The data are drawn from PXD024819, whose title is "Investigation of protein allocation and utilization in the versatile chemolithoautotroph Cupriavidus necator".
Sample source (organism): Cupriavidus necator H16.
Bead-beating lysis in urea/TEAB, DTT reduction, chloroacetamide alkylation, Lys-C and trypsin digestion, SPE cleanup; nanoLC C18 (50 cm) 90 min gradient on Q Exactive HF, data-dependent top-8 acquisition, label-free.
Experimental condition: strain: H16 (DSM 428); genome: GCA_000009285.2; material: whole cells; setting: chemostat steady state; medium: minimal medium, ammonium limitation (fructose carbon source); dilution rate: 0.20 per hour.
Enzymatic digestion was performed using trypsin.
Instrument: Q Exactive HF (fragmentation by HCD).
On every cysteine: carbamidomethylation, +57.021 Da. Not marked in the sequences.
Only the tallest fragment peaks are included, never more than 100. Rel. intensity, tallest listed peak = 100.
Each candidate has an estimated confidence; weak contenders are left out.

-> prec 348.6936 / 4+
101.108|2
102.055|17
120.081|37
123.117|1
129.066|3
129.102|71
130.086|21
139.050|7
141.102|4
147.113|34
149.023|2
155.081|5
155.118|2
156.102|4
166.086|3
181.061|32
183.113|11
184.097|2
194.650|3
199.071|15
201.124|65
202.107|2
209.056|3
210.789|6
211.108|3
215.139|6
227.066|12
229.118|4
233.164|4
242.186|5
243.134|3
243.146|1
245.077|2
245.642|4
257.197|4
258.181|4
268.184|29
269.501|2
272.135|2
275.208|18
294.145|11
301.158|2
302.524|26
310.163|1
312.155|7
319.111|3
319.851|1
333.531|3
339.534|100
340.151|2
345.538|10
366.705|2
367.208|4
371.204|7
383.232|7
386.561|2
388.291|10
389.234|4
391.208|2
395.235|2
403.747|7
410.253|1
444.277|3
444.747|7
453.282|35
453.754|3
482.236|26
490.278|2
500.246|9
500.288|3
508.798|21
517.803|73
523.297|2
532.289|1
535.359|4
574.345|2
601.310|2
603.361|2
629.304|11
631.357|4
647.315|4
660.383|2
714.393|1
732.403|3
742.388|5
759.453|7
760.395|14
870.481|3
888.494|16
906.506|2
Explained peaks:
101.108 → imm K
102.055 → a1
120.081 → imm F
129.102 → y1-H2O
130.086 → y1-NH3
147.113 → y1
194.650 → y3++
201.124 → int. DI-CO
215.139 → int. IE-CO
227.066 → b2-H2O
229.118 → int. DI
242.186 → int. LK
243.134 → int. IE
245.077 → b2
257.197 → y2-H2O
258.181 → y2-NH3
268.184 → y4++
269.501 → y6+++
272.135 → int. RD
275.208 → y2
302.524 → y7+++
340.151 → b3-H2O
345.538 → y8+++
371.204 → int. VRD
383.232 → y9+++
388.291 → y3
395.235 → y6-NH3++
403.747 → y6++
444.277 → y7-H2O++
453.282 → y7++
500.246 → int. EVRD
508.798 → y8-H2O++
517.803 → y8++
532.289 → int. RDFL
535.359 → y4
574.345 → y9++
Peptide call: EDIEVRDFLKK
Estimated confidence: 0.99
Molecular formula: C62H102N16O20
Share of listed intensity explained: 60%
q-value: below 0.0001
Protein: Small ribosomal subunit protein uS3 (rpsC, Q0K625)
Species: Cupriavidus necator
Measured neutral mass: 1390.745 Da
Order taken from the database: E1-D2, R6-D7